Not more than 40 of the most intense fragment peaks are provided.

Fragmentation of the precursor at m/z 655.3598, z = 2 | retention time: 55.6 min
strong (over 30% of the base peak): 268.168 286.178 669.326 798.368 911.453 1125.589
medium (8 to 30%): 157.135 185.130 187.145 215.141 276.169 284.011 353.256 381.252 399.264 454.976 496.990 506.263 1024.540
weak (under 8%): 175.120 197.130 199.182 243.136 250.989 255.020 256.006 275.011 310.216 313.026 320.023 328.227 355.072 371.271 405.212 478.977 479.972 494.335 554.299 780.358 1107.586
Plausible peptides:
* ALTLLEYTETR	99%
Molecular formula: C58H96N14O20
Calculated mass: 1308.6925 Da
Matched intensity: 87%
From protein: CDK5 regulatory subunit-associated protein 3 (CDK5RAP3, Q96JB5)
Taxon: Homo sapiens
Residues whose order the peaks leave open: A1-L2
Fragment annotation: a2 (157.135) | y1 (175.120) | b2 (185.130) | internal LT-CO (187.145) | internal LT-H2O (197.130) | internal LT (215.141) | internal LE (243.136) | b3-H2O (268.168) | y2 (276.169) | b3 (286.178) | internal LTL-H2O (310.216) | internal LTL (328.227) | a4 (371.271) | b4-H2O (381.252) | b4 (399.264) | y3 (405.212) | b5-H2O (494.335) | y4 (506.263) | y5 (669.326) | y6-H2O (780.358) | y6 (798.368) | y7 (911.453) | y8 (1024.540) | y9-H2O (1107.586) | y9 (1125.589)

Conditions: Sample source (organism): Homo sapiens. Fragmentation type: HCD.